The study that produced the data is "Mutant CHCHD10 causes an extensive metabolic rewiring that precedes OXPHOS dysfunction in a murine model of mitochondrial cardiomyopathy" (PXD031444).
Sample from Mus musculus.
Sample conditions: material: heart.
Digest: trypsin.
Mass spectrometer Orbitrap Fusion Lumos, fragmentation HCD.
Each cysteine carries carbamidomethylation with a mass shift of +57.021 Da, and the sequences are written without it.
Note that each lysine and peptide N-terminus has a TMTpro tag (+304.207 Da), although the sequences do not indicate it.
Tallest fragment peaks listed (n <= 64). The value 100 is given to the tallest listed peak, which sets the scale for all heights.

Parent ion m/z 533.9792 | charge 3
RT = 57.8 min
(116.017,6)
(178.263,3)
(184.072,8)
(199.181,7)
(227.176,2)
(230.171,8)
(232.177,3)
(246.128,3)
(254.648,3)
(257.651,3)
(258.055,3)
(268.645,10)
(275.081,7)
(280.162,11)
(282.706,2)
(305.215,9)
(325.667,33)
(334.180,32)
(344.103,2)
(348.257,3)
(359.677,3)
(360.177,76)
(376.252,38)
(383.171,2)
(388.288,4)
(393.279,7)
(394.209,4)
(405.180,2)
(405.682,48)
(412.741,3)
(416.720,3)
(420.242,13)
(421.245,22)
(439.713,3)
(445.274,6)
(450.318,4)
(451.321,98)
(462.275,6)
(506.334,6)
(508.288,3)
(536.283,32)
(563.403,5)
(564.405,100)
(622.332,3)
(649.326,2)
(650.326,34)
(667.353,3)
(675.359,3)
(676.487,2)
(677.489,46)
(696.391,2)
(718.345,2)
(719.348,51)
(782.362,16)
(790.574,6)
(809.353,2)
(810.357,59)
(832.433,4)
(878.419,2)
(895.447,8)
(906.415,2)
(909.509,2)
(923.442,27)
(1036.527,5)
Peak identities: 451.321 is y(1) +K; 564.405 is y(2) +L; 282.706 is y(2)^2; 677.489 is y(3) +L; 790.574 is y(4) +L; 376.252 is b(1) +A; 536.283 is b(2) +C; 650.326 is b(3) +N; 810.357 is b(4) +C; 923.442 is b(5) +L; 1036.527 is b(6) +L; 906.415 is b(5)-17; 348.257 is a(1); 508.288 is a(2); 622.332 is a(3); 782.362 is a(4); 895.447 is a(5); 199.181 is int. LL-28; 227.176 is int. LL; 275.081 is int. CN; 305.215 is intact tag
First choice: ACNCLLLK [0.99]
Modified residues: only the fixed ones | Formula: C57[13C]14H124N14[15N]4O18S2 | Theoretical neutral mass: 1598.9134 Da | Precursor mass error: +1.5 ppm | Matched intensity: 55% | Measured neutral mass: 1598.916 Da | Order taken from the database: none